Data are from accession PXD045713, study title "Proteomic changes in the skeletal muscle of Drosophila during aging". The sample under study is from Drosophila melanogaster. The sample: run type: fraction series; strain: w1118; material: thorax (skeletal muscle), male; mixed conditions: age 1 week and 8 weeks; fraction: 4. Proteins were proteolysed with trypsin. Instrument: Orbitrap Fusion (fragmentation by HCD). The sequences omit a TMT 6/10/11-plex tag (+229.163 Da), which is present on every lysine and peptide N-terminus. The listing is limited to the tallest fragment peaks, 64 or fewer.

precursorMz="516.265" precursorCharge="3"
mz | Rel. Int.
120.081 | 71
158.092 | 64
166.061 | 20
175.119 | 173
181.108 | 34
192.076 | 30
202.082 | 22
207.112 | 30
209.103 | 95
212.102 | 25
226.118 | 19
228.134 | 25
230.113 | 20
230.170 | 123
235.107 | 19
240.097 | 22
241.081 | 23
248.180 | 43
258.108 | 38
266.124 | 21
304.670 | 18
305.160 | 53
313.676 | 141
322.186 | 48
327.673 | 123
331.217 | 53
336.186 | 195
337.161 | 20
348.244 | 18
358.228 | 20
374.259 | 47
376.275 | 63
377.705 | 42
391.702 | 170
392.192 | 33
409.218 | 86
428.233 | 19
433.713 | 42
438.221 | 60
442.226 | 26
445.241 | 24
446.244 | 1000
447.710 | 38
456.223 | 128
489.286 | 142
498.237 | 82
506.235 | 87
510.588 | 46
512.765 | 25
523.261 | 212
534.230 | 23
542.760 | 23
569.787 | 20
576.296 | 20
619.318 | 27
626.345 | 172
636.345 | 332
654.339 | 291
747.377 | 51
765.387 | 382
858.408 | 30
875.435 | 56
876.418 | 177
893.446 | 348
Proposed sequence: TDAHQELNSFR (secure, 99%)
Chemical formula: C63[13C]4H104N19[15N]O22; Monoisotopic mass: 1545.7739 Da; Bond coverage: 9 of 10
Matched peaks:
m/z 175.119: y1
m/z 322.186: y2
m/z 409.218: y3
m/z 523.261: y4
m/z 636.345: y5
m/z 765.387: y6
m/z 893.446: y7
m/z 331.217: b1
m/z 446.244: b2
m/z 654.339: b4
m/z 327.673: b4 2+
m/z 391.702: b5 2+
m/z 456.223: b6 2+
m/z 512.765: b7 2+
m/z 569.787: b8 2+
m/z 158.092: y1-NH3
m/z 305.160: y2-NH3
m/z 392.192: y3-NH3
m/z 506.235: y4-NH3
m/z 619.318: y5-NH3
m/z 747.377: y6-H2O
m/z 875.435: y7-H2O
m/z 876.418: y7-NH3
m/z 438.221: y7-H2O 2+
m/z 542.760: y9-NH3 2+
m/z 428.233: b2-H2O
m/z 447.710: b6-NH3 2+
m/z 489.286: a3
m/z 626.345: a4
m/z 510.588: precursor-NH3 3+
m/z 181.108: internal AH-CO
m/z 202.082: internal NS
m/z 207.112: internal SF-CO
m/z 209.103: internal AH
m/z 228.134: internal LN
m/z 230.113: internal QE-CO
m/z 235.107: internal SF
m/z 240.097: internal QE-H2O
m/z 258.108: internal QE
m/z 266.124: internal HQ
m/z 337.161: internal AHQ
m/z 120.081: imm. F
m/z 230.170: cleaved tag